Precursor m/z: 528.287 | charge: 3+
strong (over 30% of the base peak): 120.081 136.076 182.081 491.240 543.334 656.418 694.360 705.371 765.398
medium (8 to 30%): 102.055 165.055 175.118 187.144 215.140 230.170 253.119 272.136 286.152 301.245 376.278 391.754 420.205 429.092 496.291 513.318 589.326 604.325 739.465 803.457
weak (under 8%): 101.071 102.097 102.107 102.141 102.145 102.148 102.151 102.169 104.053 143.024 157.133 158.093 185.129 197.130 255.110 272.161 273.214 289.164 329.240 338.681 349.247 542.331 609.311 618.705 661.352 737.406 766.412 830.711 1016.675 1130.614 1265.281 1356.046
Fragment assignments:
175.12 y(1)
289.16 y(2)
420.21 y(3)
491.24 y(4)
604.33 y(5)
705.37 y(6)
694.36 b(4)
765.40 b(5)
158.09 y(1)-17
272.14 y(2)-17
349.25 a(1)
737.41 a(5)
104.05 M immonium
120.08 F immonium
230.17 tag ion
Call: (+229.16)-FTTDAITLAMNR
P(correct): 99%
Not ruled out: nothing close
Modifications: a TMT 6/10/11-plex tag on the N-terminus; Chemical formula: C66[13C]4H116N17[15N]O21S; Monoisotopic mass: 1581.8388 Da; Bonds covered: 8 of 11; Protein match: Proteasome subunit beta type-9 (Psmb9, P28077); Residues: 174-185; Residues the ladder does not order: F1-D4

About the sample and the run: Sample species: Rattus norvegicus. Recorded for this sample: strain: INS-1E; material: cell lysate; medium: Krebs-Ringer bicarbonate HEPES buffer; multiplexed conditions: high glucose 16.7 mM and low glucose 2.5 mM at 5, 30 and 60 min. Protease used: trypsin. The experiment used LTQ Orbitrap Elite as its mass spectrometer.